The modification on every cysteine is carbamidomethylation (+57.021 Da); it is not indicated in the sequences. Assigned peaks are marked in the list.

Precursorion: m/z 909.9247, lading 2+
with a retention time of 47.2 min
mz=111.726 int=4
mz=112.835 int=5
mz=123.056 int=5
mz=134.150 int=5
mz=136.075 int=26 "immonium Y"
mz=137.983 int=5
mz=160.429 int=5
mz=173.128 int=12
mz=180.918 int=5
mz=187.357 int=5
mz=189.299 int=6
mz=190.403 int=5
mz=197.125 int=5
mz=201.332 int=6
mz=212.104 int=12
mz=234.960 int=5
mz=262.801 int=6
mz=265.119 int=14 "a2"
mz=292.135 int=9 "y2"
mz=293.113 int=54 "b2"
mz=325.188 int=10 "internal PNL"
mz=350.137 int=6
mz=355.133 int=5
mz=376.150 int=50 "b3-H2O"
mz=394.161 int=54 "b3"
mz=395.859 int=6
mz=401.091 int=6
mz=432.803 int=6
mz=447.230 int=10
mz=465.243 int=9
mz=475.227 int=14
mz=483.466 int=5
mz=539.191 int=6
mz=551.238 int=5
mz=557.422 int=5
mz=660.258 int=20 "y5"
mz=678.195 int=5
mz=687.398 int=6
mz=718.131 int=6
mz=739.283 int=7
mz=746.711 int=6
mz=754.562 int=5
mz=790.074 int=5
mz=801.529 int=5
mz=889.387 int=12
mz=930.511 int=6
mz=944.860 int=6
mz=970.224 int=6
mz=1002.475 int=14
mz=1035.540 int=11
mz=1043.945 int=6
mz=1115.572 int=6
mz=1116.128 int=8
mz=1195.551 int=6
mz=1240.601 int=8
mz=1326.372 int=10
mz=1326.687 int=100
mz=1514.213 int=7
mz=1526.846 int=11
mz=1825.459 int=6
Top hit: YETVPNLLTQHCACI
Conf.: 0.90
Runners-up: none
Elemental formula: C78H123N21O25S2
Precursor mass error: -5.1 ppm
Matched intensity: 35%
Backbone bonds with an ion: 4 of 14
Protein match: Inhibin alpha chain (INHA, P05111)
Protein positions: 352-366
Organism: Homo sapiens

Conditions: Source species: Homo sapiens. Ion dissociation was performed by HCD.